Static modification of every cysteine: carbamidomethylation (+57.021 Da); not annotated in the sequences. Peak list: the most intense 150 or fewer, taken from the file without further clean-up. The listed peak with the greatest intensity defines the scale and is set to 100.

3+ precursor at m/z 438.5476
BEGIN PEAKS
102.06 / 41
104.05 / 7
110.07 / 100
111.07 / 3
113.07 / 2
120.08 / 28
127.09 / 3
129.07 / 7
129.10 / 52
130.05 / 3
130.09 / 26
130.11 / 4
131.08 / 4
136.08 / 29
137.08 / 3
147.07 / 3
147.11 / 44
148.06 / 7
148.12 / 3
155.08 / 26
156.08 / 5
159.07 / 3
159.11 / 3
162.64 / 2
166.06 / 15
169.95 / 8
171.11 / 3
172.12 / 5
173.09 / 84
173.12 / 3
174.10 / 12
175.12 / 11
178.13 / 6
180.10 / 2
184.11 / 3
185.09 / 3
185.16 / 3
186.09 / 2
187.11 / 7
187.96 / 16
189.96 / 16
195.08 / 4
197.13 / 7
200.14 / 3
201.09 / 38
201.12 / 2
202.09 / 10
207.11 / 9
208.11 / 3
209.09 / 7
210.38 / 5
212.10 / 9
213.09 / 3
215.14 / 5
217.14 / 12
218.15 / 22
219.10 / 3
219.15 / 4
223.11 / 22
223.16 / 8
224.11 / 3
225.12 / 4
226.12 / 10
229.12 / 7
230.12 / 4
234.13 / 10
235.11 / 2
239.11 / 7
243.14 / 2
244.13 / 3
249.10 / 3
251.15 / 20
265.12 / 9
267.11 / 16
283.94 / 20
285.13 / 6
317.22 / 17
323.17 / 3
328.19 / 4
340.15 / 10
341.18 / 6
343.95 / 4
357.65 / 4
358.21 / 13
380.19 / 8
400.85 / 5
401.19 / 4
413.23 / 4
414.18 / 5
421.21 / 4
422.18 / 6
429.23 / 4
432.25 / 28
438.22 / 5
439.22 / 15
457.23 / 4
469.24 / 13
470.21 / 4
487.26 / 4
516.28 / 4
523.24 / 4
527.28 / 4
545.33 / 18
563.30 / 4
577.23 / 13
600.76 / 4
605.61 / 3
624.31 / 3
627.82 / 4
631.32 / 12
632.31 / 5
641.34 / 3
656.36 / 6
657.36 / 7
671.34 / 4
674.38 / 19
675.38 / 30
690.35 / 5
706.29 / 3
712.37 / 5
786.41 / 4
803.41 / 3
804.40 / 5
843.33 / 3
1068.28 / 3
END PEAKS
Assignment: LHEYFHEPNK, probability 99%
PTMs: none
Molecular formula: C61H84N16O17
Theoretical neutral mass: 1312.6200 Da
Mass error: +0.7 ppm
Matched intensity: 34%
Cleavages seen: 7 of 9
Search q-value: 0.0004
Taxon: Rattus norvegicus
Precursor neutral mass: 1312.621 Da
Residues whose order the peaks leave open: Y4-F5, P8-N9
Interpreted peaks: 102.06 Imm-E, 110.07 Imm-H, 111.07 Imm-H iso1, 120.08 Imm-F, 129.10 y1-H2O, 130.09 y1-NH3, 130.11 y1-H2O iso1, 136.08 Imm-Y, 137.08 Imm-Y iso1, 147.11 y1, 148.12 y1 iso1, 223.16 a2, 244.13 y4^2+, 251.15 b2, 341.18 y3-NH3, 358.21 y3, 380.19 b3, 400.85 y9^3+, 414.18 FHE internal, 469.24 y4-H2O, 487.26 y4, 523.24 y8-H2O^2+, 600.76 y9^2+, 624.31 y5

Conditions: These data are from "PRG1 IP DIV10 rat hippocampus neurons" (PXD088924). Taxonomy: Rattus norvegicus. The sample: material: primary hippocampal neurons, immunoprecipitate; time: 10 days in vitro. The peptides result from digestion with trypsin. Acquired on Q Exactive HF-X. These are deconvoluted peaks, so an ion of higher charge, the precursor included, can appear at its 1+ m/z.